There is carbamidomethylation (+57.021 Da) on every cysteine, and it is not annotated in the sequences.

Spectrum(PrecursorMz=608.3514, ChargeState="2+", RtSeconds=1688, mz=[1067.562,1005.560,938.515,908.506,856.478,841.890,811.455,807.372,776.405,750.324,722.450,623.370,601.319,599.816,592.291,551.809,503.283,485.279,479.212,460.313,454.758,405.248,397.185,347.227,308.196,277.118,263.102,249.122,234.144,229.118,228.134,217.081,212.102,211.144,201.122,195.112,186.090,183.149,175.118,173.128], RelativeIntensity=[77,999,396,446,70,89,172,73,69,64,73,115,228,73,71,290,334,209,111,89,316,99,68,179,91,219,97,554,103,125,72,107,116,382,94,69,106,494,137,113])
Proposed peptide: LPPPPLPEKLD (confidence 99%)
PTMs: none
Calculated mass: 1214.6911 Da
Share of listed intensity explained: 53%
Cleavages seen: 5 of 10
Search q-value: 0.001
Assigned peaks:
y(5): 601.319
y(7): 811.455
y(8): 908.506
y(8) 2+: 454.758
y(9): 1005.560
y(9) 2+: 503.283
y(10) 2+: 551.809
b(2): 211.144
b(3): 308.196
b(4): 405.248
y(2)-H2O: 229.118
a(2): 183.149
int PP: 195.112

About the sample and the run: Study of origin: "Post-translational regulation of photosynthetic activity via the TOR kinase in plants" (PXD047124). Organism(s): Nicotiana benthamiana. Experimental condition: material: leaf; treatment: AZD-8055 (TOR inhibitor); dose: 10 µM. For digestion, trypsin was used. Fragment spectra were generated by HCD and measured on Q Exactive.